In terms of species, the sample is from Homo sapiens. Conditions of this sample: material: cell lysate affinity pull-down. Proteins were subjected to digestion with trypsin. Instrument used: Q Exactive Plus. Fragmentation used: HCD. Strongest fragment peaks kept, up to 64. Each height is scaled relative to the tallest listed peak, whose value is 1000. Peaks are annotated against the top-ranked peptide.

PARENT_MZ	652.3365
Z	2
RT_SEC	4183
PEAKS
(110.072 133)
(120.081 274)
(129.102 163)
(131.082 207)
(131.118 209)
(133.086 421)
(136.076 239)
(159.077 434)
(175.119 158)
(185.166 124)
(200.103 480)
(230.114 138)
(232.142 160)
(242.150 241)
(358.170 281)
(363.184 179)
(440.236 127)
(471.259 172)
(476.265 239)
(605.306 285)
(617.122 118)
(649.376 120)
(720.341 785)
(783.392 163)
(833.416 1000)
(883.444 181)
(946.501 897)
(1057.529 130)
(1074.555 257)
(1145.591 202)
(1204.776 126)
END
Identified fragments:
y1 +R 175.119
y2 +G 232.142
y3 +M 363.184
y4 +L 476.265
y5 +E 605.306
y6 +D 720.341
y7 +L 833.416
y8 +L 946.501
y9 +Q 1074.555
y10 +A 1145.591
b2 +SA 159.077
b3 +A 230.114
b4 +Q 358.170
b5 +L 471.259
y9-NH3 1057.529
a2 131.082
internal AQ 200.103
internal QL 242.150
ID: SAAQLLDELMGR
Confidence in the match: 0.99
Alternative assignments: none in contention
Chemical formula: C54H94N16O19S
Calculated mass: 1302.6602 Da
Explained intensity: 72%
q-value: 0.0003
Taxon: Homo sapiens
Order taken from the database: S1-A2